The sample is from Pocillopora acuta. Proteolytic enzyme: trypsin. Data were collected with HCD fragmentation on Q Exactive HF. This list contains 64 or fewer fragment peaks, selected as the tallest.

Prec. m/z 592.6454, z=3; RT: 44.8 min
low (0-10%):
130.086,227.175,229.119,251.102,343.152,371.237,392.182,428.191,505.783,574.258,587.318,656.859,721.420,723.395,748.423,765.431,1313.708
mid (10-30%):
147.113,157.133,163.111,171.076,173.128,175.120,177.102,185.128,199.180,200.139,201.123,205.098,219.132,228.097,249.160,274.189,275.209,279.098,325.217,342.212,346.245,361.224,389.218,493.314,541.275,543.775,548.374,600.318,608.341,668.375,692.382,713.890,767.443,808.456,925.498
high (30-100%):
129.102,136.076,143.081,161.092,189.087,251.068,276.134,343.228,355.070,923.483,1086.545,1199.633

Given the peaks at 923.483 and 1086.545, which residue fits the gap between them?
Taking the difference yields 163.062, in agreement with tyrosine (Y), residue mass 163.063.

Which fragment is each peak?
y(1) 147.113 | y(2) 275.209 | y(3) 346.245 | y(4) 493.314 | y(5) 608.341 | y(6) 721.420 | y(7) 808.456 | y(8) 923.483 | y(9) 1086.545 | y(9) 2+ 543.775 | y(10) 1199.633 | y(10) 2+ 600.318 | y(11) 2+ 656.859 | y(12) 2+ 692.382 | b(2) 189.087 | y(1)-H2O 129.102 | y(1)-NH3 130.086 | b(2)-H2O 171.076 | b(3)-H2O 228.097 | a(2) 161.092 | internal GFA 276.134 | internal GFAL 389.218 | internal IYD 392.182 | imm. Y 136.076

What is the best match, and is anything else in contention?
STGFALIYDSLDFAKK - 99%

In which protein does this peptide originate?
40S ribosomal protein S24 (pdam_00007948, A0A3M6UFV7, Pocillopora damicornis), residues 70 to 85 (other genes whose proteins hold it: 1).

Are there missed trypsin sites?
Missed cleavage count: 1; located after K15.

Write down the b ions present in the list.
b2.